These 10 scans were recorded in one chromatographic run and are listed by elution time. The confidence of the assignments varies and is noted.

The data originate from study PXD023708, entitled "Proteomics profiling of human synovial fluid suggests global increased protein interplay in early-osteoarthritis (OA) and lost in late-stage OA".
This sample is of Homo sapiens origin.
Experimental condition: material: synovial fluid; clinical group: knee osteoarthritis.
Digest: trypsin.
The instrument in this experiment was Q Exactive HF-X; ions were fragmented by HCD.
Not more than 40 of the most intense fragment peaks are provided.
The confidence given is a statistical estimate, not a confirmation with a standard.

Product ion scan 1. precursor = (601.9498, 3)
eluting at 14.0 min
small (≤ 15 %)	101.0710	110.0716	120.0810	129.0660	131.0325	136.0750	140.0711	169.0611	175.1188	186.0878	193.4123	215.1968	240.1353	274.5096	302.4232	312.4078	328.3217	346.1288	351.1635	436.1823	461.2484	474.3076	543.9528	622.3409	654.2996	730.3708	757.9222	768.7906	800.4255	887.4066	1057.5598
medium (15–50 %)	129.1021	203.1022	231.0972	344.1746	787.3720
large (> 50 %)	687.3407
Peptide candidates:
1) TEDEGSEQKIPEATNR, good, 90%
Assignments: immonium Q at 101.07, y1 at 175.12, a2 at 203.10, b2 at 231.10, y6++ at 344.17, y4 at 461.25, y6 at 687.34, y14++ at 787.37, y7 at 800.43

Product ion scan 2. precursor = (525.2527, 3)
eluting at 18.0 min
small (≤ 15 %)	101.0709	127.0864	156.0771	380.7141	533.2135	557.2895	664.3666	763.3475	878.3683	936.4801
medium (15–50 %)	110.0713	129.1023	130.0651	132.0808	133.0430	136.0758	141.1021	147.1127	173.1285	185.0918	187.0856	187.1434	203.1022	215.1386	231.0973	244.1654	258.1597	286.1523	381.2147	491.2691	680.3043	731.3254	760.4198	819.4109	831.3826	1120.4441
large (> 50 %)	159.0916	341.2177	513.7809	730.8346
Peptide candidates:
1) ITC(+57.02)RN(+0.98)GQWSEPPK, good, 90%
Assignments: immonium Q at 101.07, y1-H2O at 129.10, immonium C(cam) at 133.04, y1 at 147.11, immonium W at 159.09, a2 at 187.14, b2 at 215.14, y2 at 244.17, y3 at 341.22, int. TC(+57.02)RN(+0.98) at 533.21, y5 at 557.29, y11++ at 680.30, y12++ at 730.83, b7 at 831.38

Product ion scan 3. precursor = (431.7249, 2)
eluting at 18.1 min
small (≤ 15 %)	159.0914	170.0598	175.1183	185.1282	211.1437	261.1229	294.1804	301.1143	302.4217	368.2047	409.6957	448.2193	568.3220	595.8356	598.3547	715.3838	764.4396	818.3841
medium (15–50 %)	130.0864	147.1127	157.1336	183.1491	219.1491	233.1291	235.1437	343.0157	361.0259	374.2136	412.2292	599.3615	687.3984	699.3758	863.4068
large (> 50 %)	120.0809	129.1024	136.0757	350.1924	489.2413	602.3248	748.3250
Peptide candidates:
1) YPLDGAAR, firm, 99%
Assignments: immonium Y at 136.08, y1 at 175.12, a2 at 233.13, b2 at 261.12, y7++ at 350.19, y6 at 602.32, y7 at 699.38

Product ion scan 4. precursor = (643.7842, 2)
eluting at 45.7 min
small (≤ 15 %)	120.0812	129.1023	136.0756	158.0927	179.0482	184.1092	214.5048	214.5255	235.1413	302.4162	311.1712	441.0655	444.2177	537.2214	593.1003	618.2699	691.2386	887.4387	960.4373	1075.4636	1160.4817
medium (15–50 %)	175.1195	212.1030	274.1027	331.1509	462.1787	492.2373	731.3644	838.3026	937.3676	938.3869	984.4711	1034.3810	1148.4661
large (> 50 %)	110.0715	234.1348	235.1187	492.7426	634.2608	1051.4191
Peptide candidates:
1) NPDNDIRPWC(+57.02), good, 90%
Assignments: y1 at 179.05, a2 at 184.11, b2 at 212.10, y3 at 462.18, y5 at 731.36, y7 at 960.44, y8 at 1075.46

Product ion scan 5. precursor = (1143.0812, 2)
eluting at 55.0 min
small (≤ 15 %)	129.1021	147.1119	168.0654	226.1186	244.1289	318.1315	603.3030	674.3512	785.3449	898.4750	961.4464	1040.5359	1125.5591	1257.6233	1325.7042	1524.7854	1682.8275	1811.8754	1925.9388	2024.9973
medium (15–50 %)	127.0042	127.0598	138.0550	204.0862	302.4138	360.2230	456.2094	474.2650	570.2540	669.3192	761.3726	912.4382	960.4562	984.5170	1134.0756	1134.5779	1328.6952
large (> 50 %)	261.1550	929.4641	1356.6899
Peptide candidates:
1) STEATQWRPSLVPASAENVNK, firm, 99%
Assignments: y1-H2O at 129.10, y1 at 147.11, y2-NH3 at 244.13, y2 at 261.16, b3 at 318.13, y3 at 360.22, int. PASAE at 456.21, y4 at 474.27, int. PASAEN at 570.25, y5 at 603.30, y6 at 674.35, y7 at 761.37, y16++ at 898.48, y9-NH3 at 912.44, y9 at 929.46, b8 at 960.46, y18++ at 984.52, y19-NH3++ at 1040.54, precursor-H2O++ at 1134.08, precursor-NH3++ at 1134.58, b11 at 1257.62, y13 at 1325.70, a12 at 1328.70, b12 at 1356.69, b14 at 1524.79, b16 at 1682.83, b17 at 1811.88, b18 at 1925.94, b19 at 2025.00

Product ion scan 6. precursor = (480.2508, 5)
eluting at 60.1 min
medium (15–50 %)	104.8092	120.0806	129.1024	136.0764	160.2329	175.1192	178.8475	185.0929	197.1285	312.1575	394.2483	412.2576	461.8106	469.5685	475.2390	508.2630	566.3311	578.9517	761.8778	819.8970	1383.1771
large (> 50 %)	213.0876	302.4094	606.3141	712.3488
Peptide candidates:
1) QLGLPGPPDVPDH(+57.02)AAYHPFRR, speculative, 20%
2) QLGLPGPPDVPDHAAYH(+57.02)PFRR, speculative, 20%
Assignments for the leading candidate: immonium F at 120.08, immonium Y at 136.08, y1 at 175.12, int. PD-CO at 185.09, int. VP at 197.13, int. PD at 213.09, int. PDV at 312.16, b4-H2O at 394.25, b4 at 412.26, y11+++ at 475.24, y12+++ at 508.26, b6 at 566.33, y14+++ at 578.95, y9++ at 606.31, y11++ at 712.35, b15++ at 761.88

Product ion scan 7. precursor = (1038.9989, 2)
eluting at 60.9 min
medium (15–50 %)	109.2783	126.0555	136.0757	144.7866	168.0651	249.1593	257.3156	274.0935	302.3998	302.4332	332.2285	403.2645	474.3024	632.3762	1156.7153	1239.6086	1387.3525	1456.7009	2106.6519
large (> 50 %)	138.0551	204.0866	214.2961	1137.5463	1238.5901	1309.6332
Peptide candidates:
1) LYGSEAFATDFQDSAAAK(+57.02)K, tentative, 40%
Assignments: immonium Y at 136.08, a2 at 249.16, y2 at 332.23, y3 at 403.26, y4 at 474.30, y6 at 632.38, y10 at 1137.55, y11 at 1238.59, y12 at 1309.63, y13 at 1456.70

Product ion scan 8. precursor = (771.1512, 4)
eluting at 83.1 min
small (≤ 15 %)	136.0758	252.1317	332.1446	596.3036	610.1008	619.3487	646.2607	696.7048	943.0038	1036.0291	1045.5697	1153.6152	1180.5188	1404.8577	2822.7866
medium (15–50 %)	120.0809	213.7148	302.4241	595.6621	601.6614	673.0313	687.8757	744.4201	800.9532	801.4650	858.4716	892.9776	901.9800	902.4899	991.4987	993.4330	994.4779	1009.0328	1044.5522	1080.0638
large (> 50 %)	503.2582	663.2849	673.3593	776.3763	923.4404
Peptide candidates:
1) RLEK(+57.02)EVGTPHGIILDSVDAAFIC(+57.02)PGSSR, speculative, 20%
2) RLEKEVGTPH(+57.02)GIILDSVDAAFIC(+57.02)PGSSR, speculative, 15%
Assignments for the leading candidate: immonium F at 120.08, y5++ at 252.13, y6++ at 332.14, y5 at 503.26, b16+++ at 601.66, y6-NH3 at 646.26, y6 at 663.28, b18+++ at 673.03, b12++ at 687.88, b19+++ at 696.70, b13++ at 744.42, y7 at 776.38, b14++ at 800.95, b15++ at 858.47, b16-H2O++ at 892.98, b16++ at 901.98, b16++ isotope at 902.49, y8 at 923.44, b17-NH3++ at 943.00, y9 at 994.48, b18++ at 1009.03, b19-NH3++ at 1036.03, b19++ at 1044.55, b20++ at 1080.06, b21++ at 1153.62, y11 at 1180.52

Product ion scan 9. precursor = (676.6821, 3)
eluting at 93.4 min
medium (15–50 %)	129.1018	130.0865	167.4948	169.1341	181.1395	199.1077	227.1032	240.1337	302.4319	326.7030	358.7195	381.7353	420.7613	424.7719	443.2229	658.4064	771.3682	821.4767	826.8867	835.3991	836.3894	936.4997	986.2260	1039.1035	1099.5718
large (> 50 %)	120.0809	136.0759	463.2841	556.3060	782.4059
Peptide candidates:
1) K(+57.02)EAGIPEFYDYDVALIK, speculative, 15%
2) KE(+57.02)AGIPEFYDYDVALIK, speculative, 15%
3) (+57.02)-KEAGIPEFYDYDVALIK, speculative, 10%
Assignments for the leading candidate: immonium F at 120.08, y1-H2O at 129.10, y1-NH3 at 130.09, immonium Y at 136.08, int. PE-CO at 199.11, int. PE at 227.10, b4 at 443.22, b5 at 556.31, y6 at 658.41, b7 at 782.41, y7 at 821.48, y8 at 936.50, y9 at 1099.57

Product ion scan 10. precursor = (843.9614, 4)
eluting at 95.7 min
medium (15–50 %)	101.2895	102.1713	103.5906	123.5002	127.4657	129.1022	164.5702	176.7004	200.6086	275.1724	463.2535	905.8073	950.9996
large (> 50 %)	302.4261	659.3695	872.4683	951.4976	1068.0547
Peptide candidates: unidentified